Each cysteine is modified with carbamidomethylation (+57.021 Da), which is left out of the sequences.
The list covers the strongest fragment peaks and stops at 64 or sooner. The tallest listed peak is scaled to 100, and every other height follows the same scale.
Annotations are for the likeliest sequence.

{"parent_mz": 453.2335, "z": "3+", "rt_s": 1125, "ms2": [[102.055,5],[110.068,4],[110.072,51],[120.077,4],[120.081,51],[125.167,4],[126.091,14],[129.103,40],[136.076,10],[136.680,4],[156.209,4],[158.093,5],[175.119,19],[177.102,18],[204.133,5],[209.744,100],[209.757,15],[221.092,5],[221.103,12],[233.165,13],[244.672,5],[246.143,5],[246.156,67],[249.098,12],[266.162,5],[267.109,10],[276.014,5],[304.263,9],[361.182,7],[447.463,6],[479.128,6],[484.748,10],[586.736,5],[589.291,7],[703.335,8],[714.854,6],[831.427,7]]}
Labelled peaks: 175.12: y(1) | 246.16: y(2) | 361.18: y(3) | 589.29: y(5) | 703.34: y(6) | 831.43: y(7) | 484.75: y(8)²⁺ | 158.09: y(1)-NH3 | 233.17: a(2) | 249.10: int. EH-H2O | 266.16: int. HK | 267.11: int. EH | 102.06: immonium E | 110.07: immonium H | 120.08: immonium F
Candidates, best first:
#1 IFEHKNEVDAR (0.99)
Modified residues: none; Elemental formula: C59H92N18O19; Share of listed intensity explained: 49%; Backbone bonds with an ion: 7 of 10; Observed mass: 1356.679 Da

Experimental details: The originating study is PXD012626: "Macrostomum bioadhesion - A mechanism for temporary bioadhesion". Species sampled: Macrostomum lignano. The protein sample was treated with trypsin for digestion. How were the spectra acquired? On Q Exactive, using HCD.